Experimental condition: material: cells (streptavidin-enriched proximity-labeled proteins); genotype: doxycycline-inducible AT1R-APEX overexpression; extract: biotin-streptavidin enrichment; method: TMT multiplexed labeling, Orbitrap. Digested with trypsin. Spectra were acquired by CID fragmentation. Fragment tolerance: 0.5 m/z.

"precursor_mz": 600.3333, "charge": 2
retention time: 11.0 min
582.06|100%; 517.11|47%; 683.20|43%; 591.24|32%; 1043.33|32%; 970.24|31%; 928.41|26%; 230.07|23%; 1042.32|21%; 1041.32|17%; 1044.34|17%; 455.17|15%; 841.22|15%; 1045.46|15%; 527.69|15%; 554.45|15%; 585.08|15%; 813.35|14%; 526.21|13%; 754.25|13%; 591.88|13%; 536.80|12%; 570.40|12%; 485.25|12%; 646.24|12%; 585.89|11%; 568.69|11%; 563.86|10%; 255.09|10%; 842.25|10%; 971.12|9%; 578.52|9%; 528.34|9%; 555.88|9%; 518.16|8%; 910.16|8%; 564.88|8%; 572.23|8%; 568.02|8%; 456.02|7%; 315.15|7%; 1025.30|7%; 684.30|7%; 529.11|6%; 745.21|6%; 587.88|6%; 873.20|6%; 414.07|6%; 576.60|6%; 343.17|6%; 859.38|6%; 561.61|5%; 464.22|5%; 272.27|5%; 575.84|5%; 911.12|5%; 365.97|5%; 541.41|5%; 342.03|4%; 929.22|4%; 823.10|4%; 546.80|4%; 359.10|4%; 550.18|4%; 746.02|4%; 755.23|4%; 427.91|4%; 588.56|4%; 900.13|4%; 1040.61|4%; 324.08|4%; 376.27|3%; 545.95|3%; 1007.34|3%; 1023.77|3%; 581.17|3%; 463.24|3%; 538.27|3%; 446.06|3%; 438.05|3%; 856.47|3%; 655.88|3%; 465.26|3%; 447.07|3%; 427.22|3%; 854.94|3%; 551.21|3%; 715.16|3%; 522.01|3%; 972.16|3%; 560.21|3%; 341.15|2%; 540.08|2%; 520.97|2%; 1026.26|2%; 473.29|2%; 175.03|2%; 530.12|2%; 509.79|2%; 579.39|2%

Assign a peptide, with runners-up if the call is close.
[TMT6plex]-PQVEASSPR (fairly high, 90%); or [TMT6plex]-GTEQVPSPR (very low, 5%)
The evidence is split between these peptides.

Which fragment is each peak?
175.03 is y1, 255.09 is y2-NH3, 341.15 is y3-H2O, 359.10 is y3, 427.22 is a2, 438.05 is b2-NH3, 446.06 is y4, 455.17 is b2, 517.11 is y5, 518.16 is y5 13C, 526.21 is a3, 554.45 is b3, 591.24 is p-H2O++, 646.24 is y6, 683.20 is b4, 684.30 is b4 13C, 745.21 is y7, 746.02 is y7 13C, 754.25 is b5, 755.23 is b5 13C, 813.35 is a6, 841.22 is b6, 842.25 is b6 13C, 928.41 is b7, 929.22 is b7 13C, 1007.34 is b8-H2O, 1025.30 is b8, 1026.26 is b8 13C

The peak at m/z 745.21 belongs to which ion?
That's y7 at m/z 745.21, in other words the last 7 residues (VEASSPR), charge 1+.

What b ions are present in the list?
b2, b3, b4, b5, b6, b7 and b8.

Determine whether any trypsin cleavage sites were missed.
No, none.

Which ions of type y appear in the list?
y1, y3, y4, y5, y6 and y7.